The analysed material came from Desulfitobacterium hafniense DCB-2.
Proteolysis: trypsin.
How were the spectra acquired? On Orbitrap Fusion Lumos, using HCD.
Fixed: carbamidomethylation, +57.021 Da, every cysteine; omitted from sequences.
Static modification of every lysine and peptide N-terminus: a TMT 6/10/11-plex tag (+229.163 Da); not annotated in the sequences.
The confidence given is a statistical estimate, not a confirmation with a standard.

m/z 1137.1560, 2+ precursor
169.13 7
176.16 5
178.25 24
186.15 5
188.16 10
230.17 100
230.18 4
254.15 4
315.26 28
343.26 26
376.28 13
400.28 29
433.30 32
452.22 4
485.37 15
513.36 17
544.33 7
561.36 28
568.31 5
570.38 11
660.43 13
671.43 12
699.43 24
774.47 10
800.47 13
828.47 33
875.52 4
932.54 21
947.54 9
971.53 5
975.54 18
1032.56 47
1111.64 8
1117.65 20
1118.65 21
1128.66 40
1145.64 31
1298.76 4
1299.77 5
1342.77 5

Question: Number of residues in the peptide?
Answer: Residues: 18.

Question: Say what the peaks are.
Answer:
230.17 → tag ion
254.15 → internal PVG
315.26 → a(1)
343.26 → b(1)
376.28 → y(1)
400.28 → b(2)
433.30 → y(2)
485.37 → a(3)
513.36 → b(3)
544.33 → y(3)-NH3
561.36 → y(3)
568.31 → internal PVGTNV
570.38 → b(4)
660.43 → y(4)
671.43 → a(5)
699.43 → b(5)
774.47 → y(5)
800.47 → a(6)
828.47 → b(6)
875.52 → y(6)
932.54 → y(7)
947.54 → a(7)
975.54 → b(7)
1032.56 → b(8)
1111.64 → y(9)-NH3
1117.65 → a(9)
1118.65 → a(9) iso1
1128.66 → y(9)
1145.64 → b(9)
1298.76 → y(11)
1299.77 → y(11) iso1

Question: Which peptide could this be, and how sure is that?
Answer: IGLGEEFGLPVGTNVQGK
Estimated confidence: 0.99